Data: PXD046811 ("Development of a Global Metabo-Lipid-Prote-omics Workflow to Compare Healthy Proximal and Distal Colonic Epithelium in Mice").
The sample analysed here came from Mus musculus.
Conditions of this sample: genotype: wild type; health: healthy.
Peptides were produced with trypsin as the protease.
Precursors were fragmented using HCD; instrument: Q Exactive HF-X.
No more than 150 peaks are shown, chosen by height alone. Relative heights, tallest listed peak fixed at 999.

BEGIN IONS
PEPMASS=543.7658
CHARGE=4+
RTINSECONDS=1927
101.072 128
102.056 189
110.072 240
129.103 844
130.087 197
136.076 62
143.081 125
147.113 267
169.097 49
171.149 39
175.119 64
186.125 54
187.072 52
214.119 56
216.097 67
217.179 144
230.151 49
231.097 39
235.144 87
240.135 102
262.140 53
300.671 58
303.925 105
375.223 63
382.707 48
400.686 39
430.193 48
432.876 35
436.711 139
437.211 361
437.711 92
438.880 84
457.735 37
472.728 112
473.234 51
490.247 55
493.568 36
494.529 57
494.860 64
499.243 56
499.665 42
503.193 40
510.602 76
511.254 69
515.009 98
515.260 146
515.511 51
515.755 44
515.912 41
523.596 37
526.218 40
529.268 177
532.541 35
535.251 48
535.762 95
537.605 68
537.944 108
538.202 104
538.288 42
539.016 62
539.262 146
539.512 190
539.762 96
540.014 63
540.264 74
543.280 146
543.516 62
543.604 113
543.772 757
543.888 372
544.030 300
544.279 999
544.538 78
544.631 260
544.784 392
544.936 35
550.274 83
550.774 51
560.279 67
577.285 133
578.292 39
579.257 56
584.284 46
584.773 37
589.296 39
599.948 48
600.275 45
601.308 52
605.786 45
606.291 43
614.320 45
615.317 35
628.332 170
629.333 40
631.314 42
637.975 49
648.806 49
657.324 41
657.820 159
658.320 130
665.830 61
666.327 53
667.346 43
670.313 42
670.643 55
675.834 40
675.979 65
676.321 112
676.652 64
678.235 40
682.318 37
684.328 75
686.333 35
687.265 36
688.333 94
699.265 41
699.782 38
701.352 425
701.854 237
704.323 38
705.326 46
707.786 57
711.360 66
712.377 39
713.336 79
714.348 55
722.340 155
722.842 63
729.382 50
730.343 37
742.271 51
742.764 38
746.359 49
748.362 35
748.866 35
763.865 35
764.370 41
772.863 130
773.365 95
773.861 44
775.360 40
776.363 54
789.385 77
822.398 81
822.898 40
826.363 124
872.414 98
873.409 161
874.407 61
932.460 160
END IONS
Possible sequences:
1. DGEKVVTESQKEQHSDLDK | almost certain
Modified residues: none | Molecular formula: C89H146N26O37 | Error: -0.1 ppm | Matched intensity: 35% | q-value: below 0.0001 | Protein: Peripherin (Prph, P15331) | Location: 451-469 | Taxon: Mus musculus
What each peak is: 147.113 -> y1 | 262.140 -> y2 | 375.223 -> y3 | 490.247 -> y4 | 577.285 -> y5 | 550.274 -> y9^2 | 657.820 -> y11^2 | 438.880 -> y11^3 | 722.340 -> y12^2 | 772.863 -> y13^2 | 822.398 -> y14^2 | 515.009 -> y18^4 | 430.193 -> b4 | 529.268 -> b5 | 628.332 -> b6 | 729.382 -> b7 | 601.308 -> b11^2 | 665.830 -> b12^2 | 599.948 -> b16^3 | 675.979 -> b18^3 | 129.103 -> y1-18 | 130.087 -> y1-17 | 605.786 -> y10-17^2 | 713.336 -> y12-18^2 | 763.865 -> y13-18^2 | 511.254 -> b5-18 | 789.385 -> b14-18^2 | 539.262 -> precursor-18^4 | 539.512 -> precursor-17^4 | 473.234 -> internal ESQK | 101.072 -> Imm-Q | 102.056 -> Imm-E | 110.072 -> Imm-H | 515.260 -> y18^4 iso1 | 515.511 -> y18^4 iso2 | 539.762 -> precursor-17^4 iso1 | 540.014 -> precursor-17^4 iso2 | 540.264 -> precursor-17^4 iso3 | 550.774 -> y9^2 iso1 | 578.292 -> y5 iso1 | 606.291 -> y10-17^2 iso1 | 629.333 -> b6 iso1 | 658.320 -> y11^2 iso1 | 666.327 -> b12^2 iso1 | 722.842 -> y12^2 iso1 | 764.370 -> y13-18^2 iso1 | 773.365 -> y13^2 iso1 | 773.861 -> y13^2 iso2 | 822.898 -> y14^2 iso1
Probably mixed in: AAAPADVGEER (2+, m/z 543.26): 143.081 -> b2 | 175.119 -> y1 | 214.119 -> b3 | 589.296 -> y5 | 704.323 -> y6 | 775.360 -> y7 | 872.414 -> y8